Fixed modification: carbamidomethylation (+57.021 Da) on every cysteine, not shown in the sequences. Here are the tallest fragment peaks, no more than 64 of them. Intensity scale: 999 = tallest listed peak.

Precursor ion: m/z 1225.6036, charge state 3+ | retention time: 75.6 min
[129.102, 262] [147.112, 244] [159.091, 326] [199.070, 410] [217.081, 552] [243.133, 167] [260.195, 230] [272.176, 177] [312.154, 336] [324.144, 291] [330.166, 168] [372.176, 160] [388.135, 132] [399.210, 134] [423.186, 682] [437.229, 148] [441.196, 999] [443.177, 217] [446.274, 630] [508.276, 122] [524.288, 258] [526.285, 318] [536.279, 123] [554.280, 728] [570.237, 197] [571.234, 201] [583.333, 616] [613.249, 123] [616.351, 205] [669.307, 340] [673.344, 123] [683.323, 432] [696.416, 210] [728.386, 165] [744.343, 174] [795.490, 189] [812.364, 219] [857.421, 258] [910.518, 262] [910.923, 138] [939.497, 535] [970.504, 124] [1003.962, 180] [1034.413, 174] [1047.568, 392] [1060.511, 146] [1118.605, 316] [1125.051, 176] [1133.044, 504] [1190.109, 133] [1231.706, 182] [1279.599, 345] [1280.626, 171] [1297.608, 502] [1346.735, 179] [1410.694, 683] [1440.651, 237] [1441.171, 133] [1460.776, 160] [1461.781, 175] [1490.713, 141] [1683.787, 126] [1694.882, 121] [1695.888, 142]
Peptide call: [Gln->pyro-Glu]-QLSEIEEEDKLLPTEDQSFNDLAHDVIHWIK
Confidence: almost certain, 99%
Could also be: none in contention
Modifications: cyclisation to pyroglutamate on the N-terminus
Formula: C164H248N40O56
Share of listed intensity explained: 72%
Species: Homo sapiens
Measured neutral mass: 3673.789 Da
Identified fragments:
y_1-18: 129.102
y_1: 147.112
immonium W: 159.091
SE-18 internal: 199.070
SE internal: 217.081
EI internal: 243.133
y_2: 260.195
b_3: 312.154
HW internal: 324.144
LSE internal: 330.166
EIE internal: 372.176
EEE internal: 388.135
b_4-18: 423.186
IHW internal: 437.229
b_4: 441.196
PTED internal: 443.177
y_3: 446.274
y_8^2: 524.288
a_5: 526.285
b_5: 554.280
PTEDQ internal: 571.234
y_4: 583.333
y_10^2: 616.351
b_6: 683.323
y_5: 696.416
y_6: 795.490
b_7: 812.364
y_7: 910.518
y_8: 1047.568
y_9: 1118.605
y_19^2: 1133.044
b_11-18: 1279.599
b_11: 1297.608
b_12: 1410.694
b_25^2: 1440.651
b_13-17: 1490.713

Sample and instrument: Sample origin: Homo sapiens. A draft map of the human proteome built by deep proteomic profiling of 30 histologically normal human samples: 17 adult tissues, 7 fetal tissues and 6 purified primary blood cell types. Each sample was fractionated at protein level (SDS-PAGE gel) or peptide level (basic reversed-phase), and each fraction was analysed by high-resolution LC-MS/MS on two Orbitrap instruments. Conditions of this sample: clinical group: histologically normal; time: fetal; material: heart; extract: basic reversed-phase peptide fractionation; method: basic reversed-phase fractionation, LTQ Orbitrap Elite; fraction: 07. Digest: trypsin. How were the ions fragmented? By HCD.